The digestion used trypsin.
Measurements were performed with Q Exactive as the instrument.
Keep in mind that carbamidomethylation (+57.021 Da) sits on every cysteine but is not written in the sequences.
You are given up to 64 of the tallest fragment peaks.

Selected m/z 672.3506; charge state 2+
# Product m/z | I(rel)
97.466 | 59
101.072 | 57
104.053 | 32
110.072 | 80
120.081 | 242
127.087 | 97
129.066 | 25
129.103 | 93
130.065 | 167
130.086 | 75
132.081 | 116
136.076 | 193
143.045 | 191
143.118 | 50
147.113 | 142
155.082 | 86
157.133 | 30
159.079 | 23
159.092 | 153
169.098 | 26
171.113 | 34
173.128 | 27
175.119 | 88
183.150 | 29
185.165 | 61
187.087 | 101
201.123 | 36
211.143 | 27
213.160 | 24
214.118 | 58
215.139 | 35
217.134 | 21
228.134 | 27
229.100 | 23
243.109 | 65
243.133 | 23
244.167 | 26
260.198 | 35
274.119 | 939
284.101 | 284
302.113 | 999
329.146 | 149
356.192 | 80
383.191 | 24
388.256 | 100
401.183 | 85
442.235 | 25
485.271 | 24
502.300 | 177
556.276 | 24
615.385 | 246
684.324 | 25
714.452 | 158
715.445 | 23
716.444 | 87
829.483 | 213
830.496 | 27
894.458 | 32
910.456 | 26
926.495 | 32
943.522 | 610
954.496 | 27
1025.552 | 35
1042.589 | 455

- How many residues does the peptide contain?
  Peptide length = 11 residues.

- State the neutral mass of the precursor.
  Applying (m/z − 1.00728) × 2 yields 1342.687 Da.

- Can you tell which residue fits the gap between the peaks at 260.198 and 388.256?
  A gap of 128.058 fits glutamine (Q), residue mass 128.059.

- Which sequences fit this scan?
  {"DWVNDVLNQLK": "99%"}

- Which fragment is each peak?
  imm. Q = 101.072; y(1)-H2O = 129.103; y(1)-NH3 = 130.086; y(1) = 147.113; imm. W = 159.092; VL-CO internal = 185.165; VL internal = 213.160; VN internal = 214.118; LN internal = 228.134; NQ internal = 243.109; y(2) = 260.198; a(2) = 274.119; b(2)-H2O = 284.101; b(2) = 302.113; VND internal = 329.146; LNQ internal = 356.192; y(3) = 388.256; b(3) = 401.183; y(4)-NH3 = 485.271; y(4) = 502.300; y(5) = 615.385; y(6) = 714.452; y(7) = 829.483; y(8)-NH3 = 926.495; y(8) = 943.522; y(9) = 1042.589

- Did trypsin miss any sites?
  None present.